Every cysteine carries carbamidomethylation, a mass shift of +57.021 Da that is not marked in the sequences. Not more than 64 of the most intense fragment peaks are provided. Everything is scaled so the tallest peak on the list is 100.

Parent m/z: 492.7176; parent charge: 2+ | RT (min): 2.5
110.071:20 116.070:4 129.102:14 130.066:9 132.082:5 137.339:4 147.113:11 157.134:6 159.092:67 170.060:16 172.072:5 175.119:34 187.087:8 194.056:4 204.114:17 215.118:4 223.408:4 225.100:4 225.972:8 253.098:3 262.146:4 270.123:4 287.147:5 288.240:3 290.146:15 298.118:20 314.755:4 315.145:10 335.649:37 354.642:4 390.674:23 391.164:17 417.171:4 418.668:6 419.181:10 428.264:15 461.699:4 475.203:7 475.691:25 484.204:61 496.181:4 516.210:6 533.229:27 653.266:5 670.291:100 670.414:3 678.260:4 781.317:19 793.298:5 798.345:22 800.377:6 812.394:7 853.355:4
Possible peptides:
1) WQHNEDR (99%)
Modifications: none; Formula: C41H57N15O14; Error: -0.3 ppm
Fragment annotation: 110.07 is imm. H | 159.09 is imm. W | 175.12 is y1 | 287.15 is a2 | 290.15 is y2 | 298.12 is b2-NH3 | 315.15 is b2 | 335.65 is y5++ | 390.67 is y6-H2O++ | 391.16 is y6-NH3++ | 484.20 is precursor-NH3++ | 496.18 is int. HNED | 516.21 is y4-NH3 | 533.23 is y4 | 653.27 is y5-NH3 | 670.29 is y5 | 678.26 is b5-NH3 | 781.32 is y6-NH3 | 793.30 is b6-NH3 | 798.35 is y6

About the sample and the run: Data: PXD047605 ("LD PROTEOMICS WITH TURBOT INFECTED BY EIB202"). The sample under study is from Scophthalmus maximus. Liver homogenised in sucrose buffer, lipid droplets purified by ultracentrifugation and washing, proteins extracted; 4D label-free LC-MS/MS on Q Exactive HF. Sample conditions: material: liver lipid droplets; time: 48 hours post-injection; treatment: PBS injection (control). Digestion protease: trypsin. Instrument: Q Exactive HF (fragmentation by HCD).